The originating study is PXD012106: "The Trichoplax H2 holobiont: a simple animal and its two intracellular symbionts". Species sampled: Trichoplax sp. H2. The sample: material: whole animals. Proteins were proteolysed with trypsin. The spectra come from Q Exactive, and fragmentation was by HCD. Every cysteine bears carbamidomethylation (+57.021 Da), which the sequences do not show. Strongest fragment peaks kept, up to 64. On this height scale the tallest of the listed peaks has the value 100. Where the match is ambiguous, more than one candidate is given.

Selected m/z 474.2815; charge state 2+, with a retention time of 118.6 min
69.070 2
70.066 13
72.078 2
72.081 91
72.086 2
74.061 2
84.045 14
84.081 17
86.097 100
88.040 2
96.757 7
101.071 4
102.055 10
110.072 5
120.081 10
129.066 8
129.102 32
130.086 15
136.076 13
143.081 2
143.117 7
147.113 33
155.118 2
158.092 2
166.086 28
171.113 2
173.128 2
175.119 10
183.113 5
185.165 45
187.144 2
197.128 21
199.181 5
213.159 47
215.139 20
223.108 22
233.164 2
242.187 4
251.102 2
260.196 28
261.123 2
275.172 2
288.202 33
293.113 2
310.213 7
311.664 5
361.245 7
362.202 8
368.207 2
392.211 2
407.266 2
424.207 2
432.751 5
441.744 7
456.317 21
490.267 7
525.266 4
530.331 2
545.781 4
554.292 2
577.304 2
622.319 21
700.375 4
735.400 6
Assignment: VLLPYSQK
Confidence: 99%
Elemental formula: C45H74N10O12
Precursor error: -0.3 ppm
Matched intensity: 62%
Bond coverage: 6 of 7
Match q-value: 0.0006
Protein: Uncharacterized protein (TRIADDRAFT_64278, B3S899)
Neutral mass: 946.548 Da
Fragment ions: 70.066 immonium P, 72.081 immonium V, 84.045 immonium Q-NH3, 84.081 immonium K-NH3, 86.097 immonium L/I, 101.071 immonium Q, 129.102 y1-H2O, 130.086 y1-NH3, 136.076 immonium Y, 147.113 y1, 185.165 a2, 213.159 b2, 223.108 internal YS-CO, 251.102 internal YS, 261.123 internal PY, 275.172 y2, 311.664 y5++, 362.202 y3, 368.207 y6++, 525.266 y4, 622.319 y5, 735.400 y6